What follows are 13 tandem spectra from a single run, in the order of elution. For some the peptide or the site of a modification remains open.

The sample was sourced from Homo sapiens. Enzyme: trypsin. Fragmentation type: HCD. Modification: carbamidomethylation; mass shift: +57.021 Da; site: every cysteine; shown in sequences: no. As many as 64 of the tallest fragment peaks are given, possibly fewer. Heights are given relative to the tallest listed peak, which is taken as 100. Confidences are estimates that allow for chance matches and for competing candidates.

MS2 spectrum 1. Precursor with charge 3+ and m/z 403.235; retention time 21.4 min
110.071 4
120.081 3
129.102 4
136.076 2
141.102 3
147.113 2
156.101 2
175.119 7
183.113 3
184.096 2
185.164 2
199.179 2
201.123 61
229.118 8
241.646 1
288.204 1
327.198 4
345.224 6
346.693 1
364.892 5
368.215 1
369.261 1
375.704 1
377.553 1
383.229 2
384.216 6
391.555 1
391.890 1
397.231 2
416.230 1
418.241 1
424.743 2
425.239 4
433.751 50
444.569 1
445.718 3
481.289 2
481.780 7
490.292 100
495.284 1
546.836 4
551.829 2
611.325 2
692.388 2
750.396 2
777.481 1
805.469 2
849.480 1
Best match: DLIVREHGIR - 99%
Modified residues: none | Bond coverage: 9 of 9 | Source protein: Epiplakin (EPPK1, P58107)
Matched peaks: 490.292 = y(8)++ | 201.123 = a(2) | 433.751 = y(7)++ | 229.118 = b(2) | 481.780 = y(8)-NH3++ | 175.119 = y(1) | 345.224 = y(3) | 384.216 = y(6)++ | 364.892 = y(9)+++ | 546.836 = y(9)++ | 110.071 = imm(H) | 327.198 = y(8)+++ | 425.239 = y(7)-NH3++ | 750.396 = y(6)-NH3 | 424.743 = y(7)-H2O++ | 481.289 = y(8)-H2O++ | 611.325 = y(5) | 397.231 = p-H2O+++ | 241.646 = y(4)++ | 375.704 = y(6)-NH3++ | 369.261 = internal IVR | 288.204 = y(2)

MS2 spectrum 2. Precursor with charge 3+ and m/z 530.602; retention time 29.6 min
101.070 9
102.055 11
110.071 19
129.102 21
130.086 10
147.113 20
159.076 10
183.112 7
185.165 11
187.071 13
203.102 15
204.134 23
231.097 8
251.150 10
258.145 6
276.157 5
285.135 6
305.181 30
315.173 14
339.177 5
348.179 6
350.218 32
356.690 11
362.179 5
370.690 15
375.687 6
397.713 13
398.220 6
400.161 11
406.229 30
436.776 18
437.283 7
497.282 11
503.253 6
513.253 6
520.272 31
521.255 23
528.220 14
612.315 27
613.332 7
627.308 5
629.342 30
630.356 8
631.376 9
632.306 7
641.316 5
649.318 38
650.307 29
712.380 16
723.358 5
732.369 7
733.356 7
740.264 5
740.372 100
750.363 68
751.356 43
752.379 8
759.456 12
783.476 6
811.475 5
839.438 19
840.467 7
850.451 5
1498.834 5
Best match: VLHFDQVTENTTGK at M+1 - 90%
Modified residues: none | Bond coverage: 11 of 13 | Source protein: Serpin B3 (SERPINB3, P29508)
Matched peaks: 740.372 = b(6) | 750.363 = y(7) | 649.318 = y(6) | 350.218 = b(3) | 520.272 = y(5) | 305.181 = y(3) | 406.229 = y(4) | 612.315 = b(5) | 204.134 = y(2) | 129.102 = y(1)-H2O | 147.113 = y(1) | 839.438 = b(7) | 110.071 = imm(H) | 712.380 = a(6) | 370.690 = b(6)++ | 203.102 = internal TT | 528.220 = internal HFDQ | 497.282 = b(4) | 102.055 = imm(E) | 400.161 = internal HFD | 185.165 = a(2) | 130.086 = y(1)-NH3 | 159.076 = internal TG | 251.150 = internal LH | 101.070 = imm(Q) | 231.097 = internal TE | 375.687 = y(7)++ | 285.135 = internal HF | 398.220 = internal LHF | 362.179 = b(6)-NH3++

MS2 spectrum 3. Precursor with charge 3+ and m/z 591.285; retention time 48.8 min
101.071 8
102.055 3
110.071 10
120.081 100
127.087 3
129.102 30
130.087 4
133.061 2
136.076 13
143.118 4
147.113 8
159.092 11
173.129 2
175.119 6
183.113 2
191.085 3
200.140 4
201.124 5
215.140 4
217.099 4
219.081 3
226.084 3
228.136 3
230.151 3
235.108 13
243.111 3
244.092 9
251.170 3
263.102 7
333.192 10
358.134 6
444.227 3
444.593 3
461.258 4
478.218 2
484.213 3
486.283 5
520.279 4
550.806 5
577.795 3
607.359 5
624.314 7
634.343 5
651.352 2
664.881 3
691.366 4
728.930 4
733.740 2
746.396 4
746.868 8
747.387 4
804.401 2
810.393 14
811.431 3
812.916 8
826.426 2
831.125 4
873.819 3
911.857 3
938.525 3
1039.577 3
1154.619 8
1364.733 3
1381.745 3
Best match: FDQNLDTKWYQWK - 99%
Modified residues: none | Bond coverage: 5 of 12 | Source protein: Cathepsin L2 (CTSV, O60911)
Matched peaks: 120.081 = imm(F) | 129.102 = y(1)-H2O | 810.393 = y(5) | 235.108 = a(2) | 136.076 = imm(Y) | 159.092 = imm(W) | 333.192 = y(2) | 244.092 = internal DQ | 147.113 = y(1) | 101.071 = imm(Q) | 746.868 = y(11)-NH3++ | 624.314 = y(4) | 263.102 = b(2) | 358.134 = internal DQN | 200.140 = internal NL-CO | 130.087 = y(1)-NH3 | 230.151 = internal TK | 243.111 = internal QN | 228.136 = internal NL | 444.227 = y(3)-NH3

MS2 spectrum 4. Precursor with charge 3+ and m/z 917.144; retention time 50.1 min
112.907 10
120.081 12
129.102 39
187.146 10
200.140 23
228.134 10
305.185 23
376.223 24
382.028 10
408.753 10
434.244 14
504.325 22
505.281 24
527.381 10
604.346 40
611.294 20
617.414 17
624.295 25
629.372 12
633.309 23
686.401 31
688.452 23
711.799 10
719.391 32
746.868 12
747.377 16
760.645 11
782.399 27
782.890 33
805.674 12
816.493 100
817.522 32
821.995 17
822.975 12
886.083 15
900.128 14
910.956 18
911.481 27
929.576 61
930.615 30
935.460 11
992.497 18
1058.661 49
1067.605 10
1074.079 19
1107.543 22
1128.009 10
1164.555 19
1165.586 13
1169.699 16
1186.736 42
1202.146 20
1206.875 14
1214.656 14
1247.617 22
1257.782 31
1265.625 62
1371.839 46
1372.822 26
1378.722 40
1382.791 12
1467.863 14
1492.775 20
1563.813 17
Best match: KAFSAVDTDGNGTINAQELGAALKATGK at M+1 - 50% / KAFSAVDTDGN(deam)GTINAQELGAALKATGK - 30% / KAFSAVDTDGNGTIN(deam)AQELGAALKATGK - 5%
Source protein: Calmodulin-like protein 5 (CALML5, Q9NZT1)
Matched peaks, taking the likeliest candidate: 816.493 = y(9) | 929.576 = y(10) | 604.346 = b(6) | 129.102 = y(1)-H2O | 719.391 = b(7) | 686.401 = y(14)++ | 624.295 = b(13)-NH3++ | 376.223 = y(4) | 505.281 = b(5) | 305.185 = y(3) | 200.140 = b(2) | 688.452 = y(7) | 504.325 = y(5) | 617.414 = y(6) | 434.244 = b(4) | 629.372 = y(13)++ | 120.081 = imm(F) | 935.460 = b(9) | 408.753 = y(9)++

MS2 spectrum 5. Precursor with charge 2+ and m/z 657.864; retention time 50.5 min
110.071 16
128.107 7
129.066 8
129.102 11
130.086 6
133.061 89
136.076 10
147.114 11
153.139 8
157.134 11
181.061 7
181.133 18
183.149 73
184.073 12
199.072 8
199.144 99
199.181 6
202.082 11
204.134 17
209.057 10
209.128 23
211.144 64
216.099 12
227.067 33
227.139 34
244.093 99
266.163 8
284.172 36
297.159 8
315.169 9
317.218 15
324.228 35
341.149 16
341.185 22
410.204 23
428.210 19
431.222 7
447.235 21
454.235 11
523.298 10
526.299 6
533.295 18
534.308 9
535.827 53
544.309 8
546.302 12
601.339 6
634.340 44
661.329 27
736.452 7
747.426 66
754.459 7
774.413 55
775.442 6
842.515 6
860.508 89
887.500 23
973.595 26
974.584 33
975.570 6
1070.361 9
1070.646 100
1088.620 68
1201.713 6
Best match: DQPIILTSELGK at M+1 - 90%
Modified residues: none | Bond coverage: 9 of 11 | Source protein: Interleukin-36 gamma (IL36G, Q9NZH8)
Matched peaks: 1070.646 = y(10) | 244.093 = b(2) | 860.508 = y(8) | 747.426 = y(7) | 535.827 = y(10)++ | 634.340 = y(6) | 324.228 = internal PII | 227.067 = b(2)-NH3 | 973.595 = y(9) | 533.295 = y(5) | 204.134 = y(2) | 341.149 = b(3) | 317.218 = y(3) | 216.099 = a(2) | 454.235 = b(4) | 147.114 = y(1) | 129.102 = y(1)-H2O | 130.086 = y(1)-NH3

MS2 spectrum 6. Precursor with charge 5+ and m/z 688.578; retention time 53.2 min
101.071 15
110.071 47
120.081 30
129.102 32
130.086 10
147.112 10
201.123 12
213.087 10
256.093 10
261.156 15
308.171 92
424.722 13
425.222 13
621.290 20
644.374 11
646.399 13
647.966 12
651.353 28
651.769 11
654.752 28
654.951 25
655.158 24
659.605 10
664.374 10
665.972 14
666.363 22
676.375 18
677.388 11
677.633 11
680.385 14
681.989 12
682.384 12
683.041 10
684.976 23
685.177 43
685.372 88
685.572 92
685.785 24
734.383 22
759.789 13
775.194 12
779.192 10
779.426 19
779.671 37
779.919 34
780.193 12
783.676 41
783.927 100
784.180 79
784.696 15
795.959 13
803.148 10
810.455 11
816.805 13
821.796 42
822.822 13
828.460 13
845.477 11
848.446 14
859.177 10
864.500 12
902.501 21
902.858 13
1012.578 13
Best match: LGHPDTLNQGEFKELVRKDLQNFLKKENK - 90%
Modified residues: none | Bond coverage: 8 of 28 | Source protein: Protein S100-A9 (S100A9, P06702)
Matched peaks: 685.572 = p-NH3^5 2nd isotope | 308.171 = b(3) | 685.372 = p-NH3^5 isotope | 110.071 = imm(H) | 685.177 = p-NH3^5 | 821.796 = y(20)+++ | 129.102 = y(1)-H2O | 120.081 = imm(F) | 684.976 = p-H2O^5 | 734.383 = b(7) | 902.501 = y(22)+++ | 621.290 = b(6) | 101.071 = imm(Q) | 261.156 = y(2) | 425.222 = b(8)++ isotope | 646.399 = y(5) | 424.722 = b(8)++ | 147.112 = y(1) | 130.086 = y(1)-NH3

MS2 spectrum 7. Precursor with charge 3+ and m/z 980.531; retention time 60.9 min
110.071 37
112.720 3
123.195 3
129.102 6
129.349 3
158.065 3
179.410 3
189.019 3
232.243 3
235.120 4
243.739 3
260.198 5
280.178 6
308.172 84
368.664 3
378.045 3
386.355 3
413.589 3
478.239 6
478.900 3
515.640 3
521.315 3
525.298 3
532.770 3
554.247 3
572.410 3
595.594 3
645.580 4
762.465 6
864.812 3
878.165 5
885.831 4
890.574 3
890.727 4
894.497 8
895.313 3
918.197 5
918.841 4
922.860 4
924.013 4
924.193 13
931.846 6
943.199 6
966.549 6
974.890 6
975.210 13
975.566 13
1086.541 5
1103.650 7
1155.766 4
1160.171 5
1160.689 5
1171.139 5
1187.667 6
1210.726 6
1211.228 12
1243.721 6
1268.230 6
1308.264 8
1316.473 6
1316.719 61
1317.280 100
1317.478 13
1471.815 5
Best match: LGHPDTLNQGEFKELVRKDLQNFLK - 60%
Matched peaks: 308.172 = b(3) | 1316.719 = y(22)++ | 110.071 = imm(H) | 280.178 = a(3) | 1243.721 = y(10)-NH3 | 129.102 = y(1)-H2O | 762.465 = y(6) | 1160.171 = y(19)++ | 260.198 = y(2) | 521.315 = y(4)

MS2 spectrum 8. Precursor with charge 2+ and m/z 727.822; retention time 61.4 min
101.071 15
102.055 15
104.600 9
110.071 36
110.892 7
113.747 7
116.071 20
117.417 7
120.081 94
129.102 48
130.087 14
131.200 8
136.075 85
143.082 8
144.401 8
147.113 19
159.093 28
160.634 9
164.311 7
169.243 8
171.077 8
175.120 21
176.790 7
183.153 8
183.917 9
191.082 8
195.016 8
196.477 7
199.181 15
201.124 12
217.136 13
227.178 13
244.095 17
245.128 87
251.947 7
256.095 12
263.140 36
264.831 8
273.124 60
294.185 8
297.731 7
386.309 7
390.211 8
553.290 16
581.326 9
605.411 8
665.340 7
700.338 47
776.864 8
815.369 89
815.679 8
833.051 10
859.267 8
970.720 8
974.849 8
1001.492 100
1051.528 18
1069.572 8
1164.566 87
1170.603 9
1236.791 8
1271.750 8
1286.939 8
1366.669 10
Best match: (ac)-TFYWDFYTNR - 90%
Modified residues: acetylation on the N-terminus | Bond coverage: 4 of 9 | Source protein: Prolactin-inducible protein (PIP, P12273)
Matched peaks: 120.081 = imm(F) | 815.369 = y(6) | 136.075 = imm(Y) | 273.124 = b(2)-H2O | 700.338 = y(5) | 263.140 = a(2) | 159.093 = imm(W) | 175.120 = y(1) | 116.071 = a(1) | 390.211 = y(3)

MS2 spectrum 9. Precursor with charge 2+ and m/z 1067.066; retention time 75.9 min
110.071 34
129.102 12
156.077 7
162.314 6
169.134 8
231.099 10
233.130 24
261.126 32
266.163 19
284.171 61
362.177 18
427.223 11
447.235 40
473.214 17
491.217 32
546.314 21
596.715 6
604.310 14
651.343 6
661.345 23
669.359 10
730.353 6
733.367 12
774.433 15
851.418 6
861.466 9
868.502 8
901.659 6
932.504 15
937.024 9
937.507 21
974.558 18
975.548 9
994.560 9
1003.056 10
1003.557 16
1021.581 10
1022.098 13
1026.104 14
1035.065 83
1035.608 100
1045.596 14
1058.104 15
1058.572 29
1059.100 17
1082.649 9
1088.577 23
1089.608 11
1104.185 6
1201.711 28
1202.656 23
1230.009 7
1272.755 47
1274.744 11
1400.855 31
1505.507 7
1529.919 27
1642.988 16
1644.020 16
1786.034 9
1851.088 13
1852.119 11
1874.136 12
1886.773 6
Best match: M(ox)LTELEKALNSIIDVYHK - 90%
Modified residues: oxidation on M1 | Bond coverage: 8 of 17 | Source protein: Protein S100-A8 (S100A8, P05109)
Matched peaks: 1035.065 = p-CH4SO++ | 284.171 = y(2) | 447.235 = y(3) | 110.071 = imm(H) | 491.217 = b(4) | 261.126 = b(2) | 1058.572 = p-NH3++ | 233.130 = a(2) | 1088.577 = y(9) | 546.314 = y(4) | 266.163 = y(2)-H2O | 362.177 = b(3) | 473.214 = b(4)-H2O | 604.310 = b(5) | 129.102 = y(1)-H2O | 427.223 = b(4)-CH4SO | 937.024 = y(16)++

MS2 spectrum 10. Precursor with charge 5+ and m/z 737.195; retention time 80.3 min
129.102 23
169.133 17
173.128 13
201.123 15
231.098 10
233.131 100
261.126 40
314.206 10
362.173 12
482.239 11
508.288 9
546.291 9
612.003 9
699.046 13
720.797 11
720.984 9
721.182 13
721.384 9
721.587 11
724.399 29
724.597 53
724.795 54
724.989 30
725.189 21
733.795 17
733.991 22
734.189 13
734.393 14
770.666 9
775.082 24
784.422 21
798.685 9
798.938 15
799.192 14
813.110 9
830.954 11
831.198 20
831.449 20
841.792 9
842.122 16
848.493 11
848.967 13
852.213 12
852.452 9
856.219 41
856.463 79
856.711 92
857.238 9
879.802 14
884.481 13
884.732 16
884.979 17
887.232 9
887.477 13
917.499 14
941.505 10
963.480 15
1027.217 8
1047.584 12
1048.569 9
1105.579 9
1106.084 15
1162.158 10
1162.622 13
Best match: M(ox)LTELEKALNSIIDVYHKYSLIKGNFHAVYR - 90%
Modified residues: oxidation on M1 | Bond coverage: 12 of 30 | Source protein: Protein S100-A8 (S100A8, P05109)
Matched peaks: 233.131 = a(2) | 724.795 = p-CH4SO^5 2nd isotope | 724.597 = p-CH4SO^5 isotope | 261.126 = b(2) | 724.399 = p-CH4SO^5 | 775.082 = y(19)+++ | 733.991 = p-NH3^5 isotope | 784.422 = y(13)++ | 733.795 = p-NH3^5 | 842.122 = y(21)+++ isotope | 963.480 = y(8) | 1106.084 = y(18)++ isotope | 734.393 = p-NH3^5 3rd isotope | 917.499 = y(23)+++ | 879.802 = y(22)+++ | 699.046 = y(17)+++ | 734.189 = p-NH3^5 2nd isotope | 362.173 = b(3) | 482.239 = y(8)++ | 314.206 = internal SII | 841.792 = y(21)+++ | 508.288 = y(4) | 546.291 = y(9)++ | 1105.579 = y(18)++

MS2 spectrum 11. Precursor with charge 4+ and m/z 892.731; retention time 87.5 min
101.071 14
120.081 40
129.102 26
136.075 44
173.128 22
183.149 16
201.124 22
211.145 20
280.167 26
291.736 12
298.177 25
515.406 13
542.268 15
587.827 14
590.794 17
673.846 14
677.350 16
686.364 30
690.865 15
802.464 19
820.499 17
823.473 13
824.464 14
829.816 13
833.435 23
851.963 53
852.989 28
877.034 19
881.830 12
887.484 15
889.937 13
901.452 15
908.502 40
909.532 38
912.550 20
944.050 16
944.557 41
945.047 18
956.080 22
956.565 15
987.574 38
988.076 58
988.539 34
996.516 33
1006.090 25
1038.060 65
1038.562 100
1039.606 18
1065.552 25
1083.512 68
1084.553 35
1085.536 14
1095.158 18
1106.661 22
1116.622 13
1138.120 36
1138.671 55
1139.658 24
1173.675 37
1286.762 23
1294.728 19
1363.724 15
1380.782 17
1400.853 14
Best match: SKENNIFYSPISITSALGM(ox)VLLGAKDNTAQQIK - 60%
Matched peaks: 1038.562 = y(20)++ isotope | 1083.512 = b(9) | 1038.060 = y(20)++ | 851.963 = y(16)++ | 136.075 = imm(Y) | 908.502 = y(17)++ | 120.081 = imm(F) | 1138.120 = y(22)++ | 280.167 = internal SPI-H2O | 129.102 = y(1)-H2O | 298.177 = internal SPI | 590.794 = b(10)++ | 542.268 = b(9)++ | 101.071 = imm(Q) | 1116.622 = y(10)

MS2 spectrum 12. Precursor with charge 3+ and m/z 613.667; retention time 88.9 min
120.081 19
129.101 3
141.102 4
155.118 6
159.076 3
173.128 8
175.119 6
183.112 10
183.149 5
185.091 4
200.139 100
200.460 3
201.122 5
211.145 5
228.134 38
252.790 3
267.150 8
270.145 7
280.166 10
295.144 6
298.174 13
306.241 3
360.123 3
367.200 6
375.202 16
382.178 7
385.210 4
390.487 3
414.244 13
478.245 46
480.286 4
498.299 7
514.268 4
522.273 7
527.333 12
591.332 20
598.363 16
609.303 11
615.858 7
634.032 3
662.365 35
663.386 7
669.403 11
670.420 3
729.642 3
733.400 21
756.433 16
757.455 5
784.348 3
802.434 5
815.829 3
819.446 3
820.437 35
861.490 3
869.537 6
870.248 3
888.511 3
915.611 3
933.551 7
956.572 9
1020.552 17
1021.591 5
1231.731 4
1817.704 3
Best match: NIFFSPLSLSAALGM(ox)VR - 99%
Modified residues: oxidation on M15 | Bond coverage: 11 of 16 | Source protein: Serpin B12 (SERPINB12, Q96P63)
Matched peaks: 200.139 = a(2) | 478.245 = y(4) | 228.134 = b(2) | 820.437 = y(8) | 662.365 = y(6) | 733.400 = y(7) | 591.332 = y(5) | 120.081 = imm(F) | 1020.552 = y(10) | 375.202 = b(3) | 598.363 = y(6)-CH4SO | 756.433 = y(8)-CH4SO | 414.244 = y(4)-CH4SO | 298.174 = internal SPL | 527.333 = y(5)-CH4SO | 609.303 = b(5) | 669.403 = y(7)-CH4SO | 280.166 = internal SPL-H2O | 183.112 = internal LS-H2O | 267.150 = internal FF-CO | 173.128 = internal LS-CO | 382.178 = internal FFS | 615.858 = y(12)++ | 522.273 = b(4) | 295.144 = internal FF | 367.200 = y(7)++ | 175.119 = y(1) | 183.149 = internal PL-CO | 201.122 = internal LS | 802.434 = y(8)-H2O | 211.145 = internal PL | 385.210 = internal SPLS | 185.091 = internal SP | 159.076 = internal SA | 819.446 = b(7)

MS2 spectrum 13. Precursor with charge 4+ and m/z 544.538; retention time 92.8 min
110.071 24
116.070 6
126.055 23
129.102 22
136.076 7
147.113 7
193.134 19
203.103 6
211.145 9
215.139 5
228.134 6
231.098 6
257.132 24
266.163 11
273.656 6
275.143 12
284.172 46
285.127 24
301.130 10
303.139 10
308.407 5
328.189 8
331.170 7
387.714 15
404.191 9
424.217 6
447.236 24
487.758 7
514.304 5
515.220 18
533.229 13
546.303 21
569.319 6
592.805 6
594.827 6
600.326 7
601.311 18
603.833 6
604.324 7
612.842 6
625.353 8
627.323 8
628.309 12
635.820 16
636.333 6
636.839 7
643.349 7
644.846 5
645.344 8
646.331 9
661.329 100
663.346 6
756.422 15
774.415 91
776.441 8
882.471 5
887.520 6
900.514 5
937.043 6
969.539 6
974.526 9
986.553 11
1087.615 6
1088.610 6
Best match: (ac)-M(ox)LTELEKALNSIIDVYHK - 99%
Modified residues: acetylation on the N-terminus and oxidation on M1 | Bond coverage: 10 of 17 | Source protein: Protein S100-A8 (S100A8, P05109)
Matched peaks: 661.329 = y(5) | 774.415 = y(6) | 284.172 = y(2) | 110.071 = imm(H) | 285.127 = b(2)-H2O | 447.236 = y(3) | 129.102 = y(1)-H2O | 546.303 = y(4) | 601.311 = b(10)++ | 515.220 = b(4)-H2O | 635.820 = b(11)-H2O++ | 756.422 = y(13)-H2O++ | 387.714 = y(6)++ | 533.229 = b(4) | 275.143 = a(2) | 628.309 = b(5)-H2O | 266.163 = y(2)-H2O | 301.130 = internal YH | 303.139 = b(2) | 974.526 = y(8) | 404.191 = b(3) | 328.189 = internal IDV | 136.076 = imm(Y) | 331.170 = y(5)++ | 147.113 = y(1) | 231.098 = internal TE | 203.103 = internal TE-CO | 228.134 = internal LN | 592.805 = b(10)-NH3++ | 273.656 = y(4)++ | 215.139 = internal LT